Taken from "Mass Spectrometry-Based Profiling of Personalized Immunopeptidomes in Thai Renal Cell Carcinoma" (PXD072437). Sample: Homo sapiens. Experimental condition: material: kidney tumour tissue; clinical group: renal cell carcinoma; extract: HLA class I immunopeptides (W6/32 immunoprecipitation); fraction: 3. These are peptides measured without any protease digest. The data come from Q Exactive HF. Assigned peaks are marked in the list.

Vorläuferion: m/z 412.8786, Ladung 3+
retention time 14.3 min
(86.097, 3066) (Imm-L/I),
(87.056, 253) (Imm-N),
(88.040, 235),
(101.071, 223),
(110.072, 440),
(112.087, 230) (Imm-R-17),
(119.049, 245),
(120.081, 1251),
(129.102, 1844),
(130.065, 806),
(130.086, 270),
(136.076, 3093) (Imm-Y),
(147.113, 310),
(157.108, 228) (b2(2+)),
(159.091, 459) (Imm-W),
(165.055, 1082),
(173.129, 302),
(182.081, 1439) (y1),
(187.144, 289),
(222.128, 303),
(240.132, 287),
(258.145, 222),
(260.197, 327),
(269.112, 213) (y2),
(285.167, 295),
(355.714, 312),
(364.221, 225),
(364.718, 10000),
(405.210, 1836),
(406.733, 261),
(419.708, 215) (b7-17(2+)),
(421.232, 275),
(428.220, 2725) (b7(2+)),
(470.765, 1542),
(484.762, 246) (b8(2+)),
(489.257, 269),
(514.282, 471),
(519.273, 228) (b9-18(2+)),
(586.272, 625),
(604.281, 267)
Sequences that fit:
1. RRNAWGNLSY (strong, 90%)
Modifications: none
Elemental formula: C54H81N19O15
Cleavages seen: 4 of 9
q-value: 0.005
Observed mass: 1235.614 Da